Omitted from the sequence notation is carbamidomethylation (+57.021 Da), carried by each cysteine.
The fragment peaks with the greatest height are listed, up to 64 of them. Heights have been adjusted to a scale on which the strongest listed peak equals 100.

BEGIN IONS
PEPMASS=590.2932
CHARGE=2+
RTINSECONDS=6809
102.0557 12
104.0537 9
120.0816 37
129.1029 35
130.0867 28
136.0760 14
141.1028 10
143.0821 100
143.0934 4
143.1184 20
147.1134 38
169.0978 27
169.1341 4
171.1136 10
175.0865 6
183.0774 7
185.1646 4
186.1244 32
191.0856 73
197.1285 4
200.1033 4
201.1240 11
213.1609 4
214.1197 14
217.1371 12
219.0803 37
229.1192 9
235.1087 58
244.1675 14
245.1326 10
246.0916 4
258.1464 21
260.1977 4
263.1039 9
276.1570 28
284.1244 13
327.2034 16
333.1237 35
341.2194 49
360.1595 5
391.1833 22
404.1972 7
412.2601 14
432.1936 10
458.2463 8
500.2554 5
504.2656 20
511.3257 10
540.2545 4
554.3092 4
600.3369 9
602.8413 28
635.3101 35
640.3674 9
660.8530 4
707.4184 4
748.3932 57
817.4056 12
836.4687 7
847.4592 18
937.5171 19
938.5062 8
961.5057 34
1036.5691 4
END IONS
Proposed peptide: SMNVLMLDEK, probability 0.99
Mods: none
Calculated mass: 1178.5675 Da
Intensity explained: 46%
Protein's organism: Homo sapiens
Stretches of unproven order: S1-M2
Annotated peaks: 191.0856 = a2 | 748.3932 = y6 | 147.1134 = y1 | 219.0803 = b2 | 129.1029 = y1-H2O | 635.3101 = y5 | 333.1237 = b3 | 961.5057 = y8 | 130.0867 = y1-NH3 | 276.1570 = y2 | 391.1833 = y3 | 258.1464 = y2-H2O | 504.2656 = y4 | 847.4592 = y7 | 327.2034 = int NVL | 102.0557 = imm. E | 432.1936 = b4 | 104.0537 = imm. M | 458.2463 = int MNVL | 404.1972 = a4 | 360.1595 = int MLD

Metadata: Sample: Homo sapiens. Recorded for this sample: method: Q Exactive, LC-MS/MS. The spectra were recorded with HCD fragmentation.